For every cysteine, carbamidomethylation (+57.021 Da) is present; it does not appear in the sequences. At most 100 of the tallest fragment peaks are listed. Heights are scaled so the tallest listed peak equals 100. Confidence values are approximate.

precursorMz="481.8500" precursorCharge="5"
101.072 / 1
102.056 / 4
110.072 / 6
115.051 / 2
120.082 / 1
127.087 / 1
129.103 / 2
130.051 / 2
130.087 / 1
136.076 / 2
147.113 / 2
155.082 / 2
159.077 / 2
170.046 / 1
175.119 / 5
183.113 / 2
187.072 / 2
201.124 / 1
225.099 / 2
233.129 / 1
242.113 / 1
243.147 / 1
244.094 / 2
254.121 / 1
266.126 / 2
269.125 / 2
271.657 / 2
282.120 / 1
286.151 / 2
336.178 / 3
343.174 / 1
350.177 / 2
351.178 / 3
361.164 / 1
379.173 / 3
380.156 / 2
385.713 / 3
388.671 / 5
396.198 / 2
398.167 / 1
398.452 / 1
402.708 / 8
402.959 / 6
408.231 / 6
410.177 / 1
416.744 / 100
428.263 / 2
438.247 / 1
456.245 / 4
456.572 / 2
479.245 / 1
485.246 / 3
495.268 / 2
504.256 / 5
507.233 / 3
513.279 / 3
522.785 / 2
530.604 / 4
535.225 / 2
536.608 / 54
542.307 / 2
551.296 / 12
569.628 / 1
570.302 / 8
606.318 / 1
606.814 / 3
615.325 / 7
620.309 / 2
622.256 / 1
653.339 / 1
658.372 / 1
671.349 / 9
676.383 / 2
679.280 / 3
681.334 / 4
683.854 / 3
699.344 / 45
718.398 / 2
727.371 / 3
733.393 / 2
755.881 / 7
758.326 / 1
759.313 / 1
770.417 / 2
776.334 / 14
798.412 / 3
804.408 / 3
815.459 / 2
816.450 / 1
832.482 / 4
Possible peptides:
1. ERGLGGEVPGSHQGPDPYRQLR [very high]
Mods: none | Elemental formula: C102H161N35O33 | Monoisotopic mass: 2404.1996 Da | Bonds covered: 14 of 21 | Protein: Transmembrane protein 205 (TMEM205, Q6UW68) | Location: 123-144 | Precursor neutral mass: 2404.214 Da | Order taken from the database: E1-R2, L4-G5, P15-D16, P17-L21
Peak labels:
  175.119 y1 +R
  832.482 y6
  416.744 y6++
  522.785 y8++ +PD
  551.296 y9++ +G
  615.325 y10++ +Q
  683.854 y11++ +H
  727.371 y12++ +S
  485.246 y12+++
  755.881 y13++ +G
  504.256 y13+++
  804.408 y14++ +P
  536.608 y14+++
  569.628 y15+++ +V
  286.151 b2 +ER
  343.174 b3 +G
  513.279 b5 +LG
  570.302 b6 +G
  699.344 b7 +E
  350.177 b7++
  798.412 b8 +V
  681.334 b14++
  718.398 y5-NH3
  815.459 y6-NH3
  408.231 y6-NH3++
  606.318 y10-H2O++
  606.814 y10-NH3++
  269.125 b2-NH3
  438.247 b4-H2O
  495.268 b5-H2O
  102.056 a1
  542.307 a6
  671.349 a7
  770.417 a8
  115.051 internal-GG
  127.087 internal-PG-CO
  155.082 internal-PG
  159.077 internal-GE-CO
  187.072 internal-GE
  225.099 internal-SH
  242.113 internal-PGS
  244.094 internal-GGE
  266.126 internal-HQ
  282.120 internal-GSH
  379.173 internal-PGSH
  398.167 internal-QGPD
  410.177 internal-GSHQ
  507.233 internal-PGSHQ
  658.372 internal-PYRQL
  101.072 immonium Q
  110.072 immonium H
  136.076 immonium Y

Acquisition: The sample originates from Homo sapiens. Enzymatic digestion was performed using trypsin. Fragment ions were generated by HCD.